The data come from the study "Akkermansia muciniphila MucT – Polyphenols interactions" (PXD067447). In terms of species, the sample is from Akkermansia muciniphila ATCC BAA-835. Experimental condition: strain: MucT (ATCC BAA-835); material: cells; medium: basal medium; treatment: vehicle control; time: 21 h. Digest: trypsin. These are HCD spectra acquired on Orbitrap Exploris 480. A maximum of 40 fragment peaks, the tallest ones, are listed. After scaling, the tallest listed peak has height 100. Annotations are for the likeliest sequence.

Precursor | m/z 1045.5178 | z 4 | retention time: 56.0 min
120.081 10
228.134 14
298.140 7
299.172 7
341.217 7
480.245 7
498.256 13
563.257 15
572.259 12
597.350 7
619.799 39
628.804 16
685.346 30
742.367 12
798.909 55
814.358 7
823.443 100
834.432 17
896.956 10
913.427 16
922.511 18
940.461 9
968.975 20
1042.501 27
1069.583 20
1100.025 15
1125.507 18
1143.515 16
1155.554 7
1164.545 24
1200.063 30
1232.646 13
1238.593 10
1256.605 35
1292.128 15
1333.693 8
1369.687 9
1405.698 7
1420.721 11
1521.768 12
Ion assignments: y5 (597.35) | y7 +PE (823.44) | y8 +V (922.51) | y9 +F (1069.58) | y10 +Y (1232.65) | y11 +T (1333.69) | y12 +S (1420.72) | y13 +T (1521.77) | y16++ +GDV (896.96) | y17++ +S (940.46) | y18++ +G (968.98) | y19++ +F (1042.50) | y20++ +D (1100.03) | y21++ +E (1164.55) | y22++ +A (1200.06) | y24++ +AL (1292.13) | y26++ +NL (1405.70) | b3 +PAE (298.14) | b5 +TV (498.26) | b8 +SDN (814.36) | b9 +V (913.43) | b11 +ET (1143.52) | b12 +L (1256.61) | b13 +I (1369.69) | b5-H2O (480.25) | b11-H2O (1125.51) | b12-H2O (1238.59) | internal IN (228.13) | internal NLA (299.17) | internal LIN (341.22) | immonium F (120.08)
Matches:
1. PAETVSDNVETLINLALAEDFGSGDVTSTYFVPEHLTAR - 99%
PTMs: none | Molecular formula: C184H284N46O65 | Precursor error: +2.1 ppm | Share of listed intensity explained: 72% | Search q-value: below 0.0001